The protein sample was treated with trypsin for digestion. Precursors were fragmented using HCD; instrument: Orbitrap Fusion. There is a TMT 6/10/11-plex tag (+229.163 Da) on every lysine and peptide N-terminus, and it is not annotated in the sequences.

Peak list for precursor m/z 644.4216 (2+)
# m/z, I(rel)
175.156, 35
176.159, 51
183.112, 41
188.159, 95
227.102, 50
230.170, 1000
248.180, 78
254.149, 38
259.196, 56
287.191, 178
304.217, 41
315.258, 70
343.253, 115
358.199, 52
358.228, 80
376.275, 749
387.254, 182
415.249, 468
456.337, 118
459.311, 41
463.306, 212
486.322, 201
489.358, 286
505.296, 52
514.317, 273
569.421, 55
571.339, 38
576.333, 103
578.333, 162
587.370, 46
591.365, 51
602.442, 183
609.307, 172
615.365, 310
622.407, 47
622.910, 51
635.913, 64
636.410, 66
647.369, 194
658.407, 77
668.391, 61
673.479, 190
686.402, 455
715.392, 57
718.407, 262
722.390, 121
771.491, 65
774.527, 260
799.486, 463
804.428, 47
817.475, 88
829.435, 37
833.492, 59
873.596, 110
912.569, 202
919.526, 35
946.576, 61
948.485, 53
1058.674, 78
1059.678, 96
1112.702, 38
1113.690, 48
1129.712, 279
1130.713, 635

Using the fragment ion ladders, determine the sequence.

Precursor (2+) at m/z 644.4216: neutral mass 1286.829 Da.

The y series is read from the C-terminus and starts from water plus a proton (19.018):
y1 376.275: +357.257 = K(+229.16)
y2 489.358: +113.083 = L/I
y3 602.442: +113.084 = L/I
y4 673.479: +71.037 = A
y5 774.527: +101.048 = T
y6 873.596: +99.069 = V
Last y ion to whole peptide (MH+): 414.24 = a gap consistent with A + N, or G + Q, after taking off the terminal +229.16

Starting from a proton (1.007), the b series reads from the N-terminus:
b1 287.191: +286.184 = G with the terminal +229.16
b2 415.249: +128.058 = Q
b3 514.317: +99.068 = V
b4 615.365: +101.048 = T
b5 686.402: +71.037 = A
b6 799.486: +113.084 = L/I
b7 912.569: +113.083 = L/I
How far from the last b ion to MH+ minus water? 357.26 = K(+229.16)

For the matched peptide, GQVTALIK, the calculated mass is 1286.833 Da. The ladders do not distinguish L from I.

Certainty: very strong
Interpreted peaks:
mz,ion
230.17,intact tag
376.28,y1
415.25,b2
799.49,b6
686.40,b5
615.37,b4
489.36,y2
514.32,b3
774.53,y5
912.57,b7
486.32,a3
673.48,y4
602.44,y3
387.25,a2
287.19,b1
873.60,y6
658.41,a5
636.41,precursor-NH3++ iso1
771.49,a6
635.91,precursor-NH3++
668.39,b5-H2O
259.20,a1
587.37,a4